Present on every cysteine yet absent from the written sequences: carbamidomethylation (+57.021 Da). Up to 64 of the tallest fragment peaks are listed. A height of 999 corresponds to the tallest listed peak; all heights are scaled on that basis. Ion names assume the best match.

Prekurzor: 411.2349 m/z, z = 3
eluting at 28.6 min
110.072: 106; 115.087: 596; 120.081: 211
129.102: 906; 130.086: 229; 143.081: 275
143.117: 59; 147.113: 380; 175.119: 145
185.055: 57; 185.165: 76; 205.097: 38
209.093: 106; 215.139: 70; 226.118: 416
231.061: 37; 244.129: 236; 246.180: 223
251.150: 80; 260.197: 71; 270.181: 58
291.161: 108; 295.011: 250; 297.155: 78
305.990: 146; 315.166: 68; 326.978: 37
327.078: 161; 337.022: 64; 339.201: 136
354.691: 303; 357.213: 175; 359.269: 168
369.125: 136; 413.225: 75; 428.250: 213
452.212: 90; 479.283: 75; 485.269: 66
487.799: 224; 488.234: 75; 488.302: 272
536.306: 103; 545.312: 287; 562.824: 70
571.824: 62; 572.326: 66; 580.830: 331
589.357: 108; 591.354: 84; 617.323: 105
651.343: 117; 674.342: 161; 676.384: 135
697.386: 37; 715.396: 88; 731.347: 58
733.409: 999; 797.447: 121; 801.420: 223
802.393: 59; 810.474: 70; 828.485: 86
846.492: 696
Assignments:
- y1, 147.113
- y2, 246.180
- y3, 359.269
- y4, 488.302
- y5, 589.357
- y6, 676.384
- y7, 733.409
- y8, 846.492
- y9²⁺, 487.799
- y10²⁺, 545.312
- y11²⁺, 580.830
- b2, 143.081
- y1-H2O, 129.102
- y1-NH3, 130.086
- y5-NH3, 572.326
- y7-H2O, 715.396
- y8-H2O, 828.485
- y9-NH3²⁺, 479.283
- y10-H2O²⁺, 536.306
- y11-H2O²⁺, 571.824
- a2, 115.087
- int DK, 244.129
- int ADK, 315.166
- int DKL, 357.213
- int ADKL, 428.250
Ranked matches:
* AADKLGSTQ(+0.98)IVK [very strong, 99%]
Calculated monoisotopic mass: 1230.6820 Da
Precursor mass error: +0.7 ppm
Explained intensity: 62%
Bonds covered: 11 of 11
Source protein: BPI fold-containing family B member 1 (BPIFB1, Q8TDL5)
Location: 328-339
Observed mass: 1230.683 Da
Order not shown by the fragments: none

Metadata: Biological source: Homo sapiens. Peptides were produced with trypsin as the protease. Fragmentation method: HCD.